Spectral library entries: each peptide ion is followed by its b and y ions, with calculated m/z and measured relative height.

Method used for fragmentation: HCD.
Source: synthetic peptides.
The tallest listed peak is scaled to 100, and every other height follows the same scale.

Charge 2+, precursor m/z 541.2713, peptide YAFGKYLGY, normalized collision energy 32
235.108 : 100 b2, 847.435 : 95 y7, 700.366 : 69 y6
182.081 : 64 y1, 239.103 : 39 y2, 918.472 : 33 y8
567.293 : 23 b5, 643.345 : 17 y5, 424.221 : 14 y7²⁺
515.250 : 10 y4, 730.356 : 10 b6, 843.440 : 7 b7
352.187 : 5 y3, 382.176 : 4 b3, 439.198 : 3 b4

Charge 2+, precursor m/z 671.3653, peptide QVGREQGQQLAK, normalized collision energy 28
506.252 : 100 b9²⁺, 218.150 : 89 y2, 562.794 : 73 b10²⁺
1124.581 : 64 b10, 1195.618 : 62 b11, 147.113 : 59 y1
598.313 : 55 b11²⁺, 1011.497 : 48 b9, 331.234 : 39 y3
883.438 : 37 b8, 557.802 : 29 y10²⁺, 698.358 : 23 b6
459.293 : 22 y4, 644.373 : 20 y6, 570.299 : 16 b5
228.134 : 16 b2, 607.336 : 16 y11²⁺, 1114.596 : 13 y10
755.379 : 11 b7, 442.223 : 11 b8²⁺, 772.431 : 10 y7
441.257 : 5 b4, 901.474 : 5 y8, 378.193 : 3 b7²⁺
451.241 : 3 y8²⁺

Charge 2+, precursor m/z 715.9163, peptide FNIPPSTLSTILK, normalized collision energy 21
528.819 : 100 y10²⁺, 1056.630 : 75 y10, 262.119 : 50 b2
375.203 : 30 b3, 585.361 : 14 y11²⁺, 959.577 : 8 y9
1169.714 : 4 y11, 472.255 : 3 b4, 147.113 : 2 y1
260.197 : 1 y2, 480.292 : 1 y9²⁺, 561.361 : 1 y5

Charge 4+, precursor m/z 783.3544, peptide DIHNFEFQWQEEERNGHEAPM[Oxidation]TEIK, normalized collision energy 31
1031.458 : 100 b8, 756.331 : 94 b6, 893.407 : 83 y15²⁺
957.437 : 82 y16²⁺, 734.375 : 79 y6, 366.177 : 78 b3
1050.476 : 64 y17²⁺, 903.400 : 64 b7, 260.197 : 53 y2
147.113 : 45 y1, 884.399 : 43 y21³⁺, 480.220 : 41 b4
627.289 : 37 b5, 922.414 : 36 y22³⁺, 805.412 : 35 y7
764.365 : 34 y13²⁺, 934.455 : 33 y8, 828.886 : 32 y14²⁺
367.691 : 22 y6²⁺, 700.653 : 21 y17³⁺, 1030.448 : 19 b16²⁺
792.362 : 16 y19³⁺, 776.002 : 16 b18³⁺, 799.681 : 14 b19³⁺
732.988 : 13 b17³⁺, 968.100 : 13 y23³⁺, 229.118 : 13 b2
673.302 : 12 b10²⁺, 638.627 : 12 y16³⁺, 452.203 : 10 b7²⁺
490.287 : 9 y4

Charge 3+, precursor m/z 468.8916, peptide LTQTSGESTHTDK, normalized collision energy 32
688.326 : 100 y6, 961.422 : 98 y9, 874.390 : 90 y8
1062.470 : 75 y10, 481.215 : 68 y9²⁺, 363.187 : 65 y3
215.139 : 63 b2, 500.246 : 52 y4, 531.739 : 40 y10²⁺
437.699 : 39 y8²⁺, 147.113 : 36 y1, 601.294 : 34 y5
817.369 : 30 y7, 262.140 : 28 y2, 344.667 : 19 y6²⁺
409.188 : 9 y7²⁺, 250.627 : 8 y4²⁺, 595.768 : 8 y11²⁺
646.292 : 7 y12²⁺

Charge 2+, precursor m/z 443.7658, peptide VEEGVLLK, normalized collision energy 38
260.197 : 100 y2, 147.113 : 95 y1, 373.281 : 70 y3
229.118 : 57 b2, 658.413 : 48 y6, 529.371 : 38 y5
787.456 : 38 y7, 415.182 : 37 b4, 472.349 : 10 y4

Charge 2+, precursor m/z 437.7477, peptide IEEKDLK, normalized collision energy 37
147.113 : 100 y1, 761.404 : 53 y6, 500.271 : 30 b4
381.206 : 11 y6²⁺, 243.134 : 10 b2, 372.177 : 9 b3
615.298 : 6 b5

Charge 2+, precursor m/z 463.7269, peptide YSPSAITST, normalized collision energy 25
251.103 : 100 b2, 676.351 : 47 y7, 763.383 : 6 y8
120.066 : 6 y1, 619.309 : 4 b6, 506.225 : 4 b5
308.145 : 4 y3, 207.098 : 4 y2

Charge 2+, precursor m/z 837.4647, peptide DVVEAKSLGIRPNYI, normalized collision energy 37
215.103 : 100 b2, 1032.584 : 98 y9, 832.468 : 53 y7
314.171 : 46 b3, 1160.679 : 39 y10, 1231.716 : 35 y11
945.552 : 33 y8, 443.214 : 25 b4, 1360.758 : 16 y12
662.362 : 14 y5, 506.261 : 14 y4, 580.843 : 8 y10²⁺
775.446 : 8 y6, 729.378 : 6 b7, 514.251 : 5 b5
730.417 : 4 y13²⁺, 616.362 : 4 y11²⁺, 680.883 : 3 y12²⁺
295.165 : 3 y2, 1168.668 : 2 b11, 1459.827 : 2 y13
409.208 : 1 y3, 642.346 : 1 b6, 842.462 : 1 b8
690.386 : 1 b13²⁺, 584.838 : 1 b11²⁺, 779.951 : 1 y14²⁺
1012.567 : 1 b10, 132.102 : 1 y1, 899.483 : 1 b9